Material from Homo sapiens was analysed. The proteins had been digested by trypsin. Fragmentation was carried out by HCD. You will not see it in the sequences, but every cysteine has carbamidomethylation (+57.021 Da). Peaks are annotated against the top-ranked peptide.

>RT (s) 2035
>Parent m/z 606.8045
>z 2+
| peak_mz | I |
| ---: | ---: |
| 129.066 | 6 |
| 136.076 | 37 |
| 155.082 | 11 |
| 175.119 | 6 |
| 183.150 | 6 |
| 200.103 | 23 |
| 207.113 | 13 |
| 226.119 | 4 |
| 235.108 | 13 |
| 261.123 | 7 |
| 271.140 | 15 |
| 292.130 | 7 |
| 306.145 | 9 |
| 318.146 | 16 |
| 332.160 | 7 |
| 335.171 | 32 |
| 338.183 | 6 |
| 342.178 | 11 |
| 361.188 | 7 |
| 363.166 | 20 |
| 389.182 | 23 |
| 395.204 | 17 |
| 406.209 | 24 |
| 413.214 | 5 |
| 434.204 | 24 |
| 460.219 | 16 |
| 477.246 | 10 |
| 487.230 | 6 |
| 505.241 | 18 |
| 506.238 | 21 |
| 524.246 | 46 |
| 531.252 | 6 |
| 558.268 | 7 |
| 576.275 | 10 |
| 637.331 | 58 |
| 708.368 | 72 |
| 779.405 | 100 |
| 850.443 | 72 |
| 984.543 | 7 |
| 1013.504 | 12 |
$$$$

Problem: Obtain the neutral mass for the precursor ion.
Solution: A neutral mass of 1211.594 Da follows from (m/z − 1.00728) × 2.

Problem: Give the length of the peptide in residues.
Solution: 12 residues.

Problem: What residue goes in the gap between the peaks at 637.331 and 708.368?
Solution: The difference is 71.037, which corresponds to alanine (A), residue mass 71.037.

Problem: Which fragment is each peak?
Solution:
  175.12 y1
  338.18 y2
  395.20 y3
  524.25 y4
  637.33 y5
  708.37 y6
  779.41 y7
  850.44 y8
  1013.50 y9
  129.07 b2
  200.10 b3
  363.17 b4
  434.20 b5
  505.24 b6
  576.28 b7
  506.24 y4-H2O
  487.23 b6-H2O
  558.27 b7-H2O
  335.17 a4
  406.21 a5
  477.25 a6
  207.11 int(AY-CO)
  235.11 int(AY)
  292.13 int(GAY)
  306.15 int(AYA)
  136.08 immonium Y

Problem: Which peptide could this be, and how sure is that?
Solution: AGAYAAALQ[Deamidated]GYR
Conf.: near certain

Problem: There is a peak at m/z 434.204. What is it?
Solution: The signal at m/z 434.204 is annotated b5: the first 5 residues (AGAYA), charge 1+.

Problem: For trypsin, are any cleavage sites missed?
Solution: None present.

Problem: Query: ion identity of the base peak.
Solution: m/z 779.405 is identified as y7, representing the last 7 residues (AALQGYR), charge 1+.

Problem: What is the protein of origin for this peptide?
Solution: Sorting nexin-15 (SNX15, Q9NRS6), residues 285 to 296.